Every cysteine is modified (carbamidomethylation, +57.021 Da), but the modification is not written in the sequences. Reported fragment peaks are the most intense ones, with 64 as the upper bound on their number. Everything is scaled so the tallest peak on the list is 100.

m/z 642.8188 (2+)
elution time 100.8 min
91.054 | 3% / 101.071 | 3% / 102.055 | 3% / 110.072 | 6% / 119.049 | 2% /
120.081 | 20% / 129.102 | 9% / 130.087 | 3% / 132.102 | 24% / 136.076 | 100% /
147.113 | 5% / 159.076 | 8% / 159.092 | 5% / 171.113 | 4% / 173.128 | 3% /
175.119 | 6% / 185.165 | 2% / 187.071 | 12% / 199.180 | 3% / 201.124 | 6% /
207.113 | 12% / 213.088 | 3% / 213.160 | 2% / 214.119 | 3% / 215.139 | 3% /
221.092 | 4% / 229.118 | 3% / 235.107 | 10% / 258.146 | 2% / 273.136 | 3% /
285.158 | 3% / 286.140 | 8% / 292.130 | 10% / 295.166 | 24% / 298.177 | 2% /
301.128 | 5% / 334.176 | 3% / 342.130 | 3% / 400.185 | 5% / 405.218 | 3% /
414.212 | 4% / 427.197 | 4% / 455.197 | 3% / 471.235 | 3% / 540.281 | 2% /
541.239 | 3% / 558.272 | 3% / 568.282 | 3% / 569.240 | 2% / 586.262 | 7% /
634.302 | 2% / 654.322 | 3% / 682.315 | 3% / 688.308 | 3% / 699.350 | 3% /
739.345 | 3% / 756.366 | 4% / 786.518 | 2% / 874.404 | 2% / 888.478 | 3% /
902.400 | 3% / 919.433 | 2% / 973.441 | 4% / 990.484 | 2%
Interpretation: DAVNWLGYAYL [99%]
Modifications: none
Matched intensity: 70%
Cleavages seen: 9 of 10
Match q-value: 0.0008
From protein: U5 small nuclear ribonucleoprotein 200 kDa helicase (SNRNP200, O75643)
Position in protein: 915-925
Protein's organism: Homo sapiens
Observed mass: 1283.623 Da
Termini: one end was not made by the enzyme
Stretches of unproven order: D1-A2
Explained peaks:
| m/z | ion |
|---|---|
| 132.102 | y1 |
| 136.076 | Y immonium |
| 159.076 | a2 |
| 159.092 | W immonium |
| 171.113 | internal AV |
| 187.071 | b2 |
| 207.113 | internal YA-CO |
| 214.119 | internal VN |
| 221.092 | internal GY |
| 235.107 | internal YA |
| 258.146 | a3 |
| 273.136 | internal NW-CO |
| 285.158 | internal AVN |
| 286.140 | b3 |
| 292.130 | internal GYA |
| 295.166 | y2 |
| 301.128 | internal NW |
| 334.176 | internal LGY |
| 400.185 | b4 |
| 414.212 | internal NWL |
| 471.235 | internal AVNW |
| 558.272 | a5 |
| 569.240 | b5-NH3 |
| 586.262 | b5 |
| 634.302 | precursor-NH3++ |
| 682.315 | b6-NH3 |
| 699.350 | b6 |
| 739.345 | b7-NH3 |
| 756.366 | b7 |
| 902.400 | b8-NH3 |
| 919.433 | b8 |
| 973.441 | b9-NH3 |

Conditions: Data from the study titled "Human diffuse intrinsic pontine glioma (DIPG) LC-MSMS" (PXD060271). Organism(s): Homo sapiens. Whole cell lysates pulled down with anti-Flag affinity gel; eluates run on SDS-PAGE, Coomassie-stained, all bands excised and in-gel digested; LC-MS/MS on Q Exactive HF; proteins searched against human UniProt at 1% FDR. Sample details: material: cells; extract: anti-Flag immunoprecipitation. The protein sample was treated with trypsin for digestion. The instrument in this experiment was Q Exactive HF; ions were fragmented by HCD.